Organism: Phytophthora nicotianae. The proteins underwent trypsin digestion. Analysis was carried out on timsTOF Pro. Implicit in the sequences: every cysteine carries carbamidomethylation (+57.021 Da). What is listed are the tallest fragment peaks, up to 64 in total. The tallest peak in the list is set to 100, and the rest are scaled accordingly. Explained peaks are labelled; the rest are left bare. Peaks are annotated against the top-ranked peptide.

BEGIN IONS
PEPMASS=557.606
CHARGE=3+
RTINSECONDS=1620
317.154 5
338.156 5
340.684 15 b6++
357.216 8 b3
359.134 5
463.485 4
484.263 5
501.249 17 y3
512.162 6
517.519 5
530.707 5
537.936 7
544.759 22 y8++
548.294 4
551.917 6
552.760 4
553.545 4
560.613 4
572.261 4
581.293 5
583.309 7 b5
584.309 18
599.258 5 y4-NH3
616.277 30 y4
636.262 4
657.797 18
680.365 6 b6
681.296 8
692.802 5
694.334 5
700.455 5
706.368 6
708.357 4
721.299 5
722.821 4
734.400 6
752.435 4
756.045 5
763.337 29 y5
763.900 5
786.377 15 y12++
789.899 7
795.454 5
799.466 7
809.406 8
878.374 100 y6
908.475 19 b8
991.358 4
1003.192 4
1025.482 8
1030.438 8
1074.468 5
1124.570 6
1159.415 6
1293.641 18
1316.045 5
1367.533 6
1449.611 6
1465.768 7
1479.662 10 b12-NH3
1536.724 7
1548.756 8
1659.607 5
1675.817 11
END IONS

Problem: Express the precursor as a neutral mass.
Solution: 1669.796 Da, obtained as 3 × (m/z − 1.00728).

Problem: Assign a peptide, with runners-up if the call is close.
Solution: VKEPEPIDFDYYR [almost certain, 99%]

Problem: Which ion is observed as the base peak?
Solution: m/z 878.374 is y6: the last 6 residues (DFDYYR), charge 1+.

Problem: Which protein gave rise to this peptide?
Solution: Uncharacterized protein (L914_09889, W2IWL4), residues 54 to 66; number of other genes with the same peptide: 1.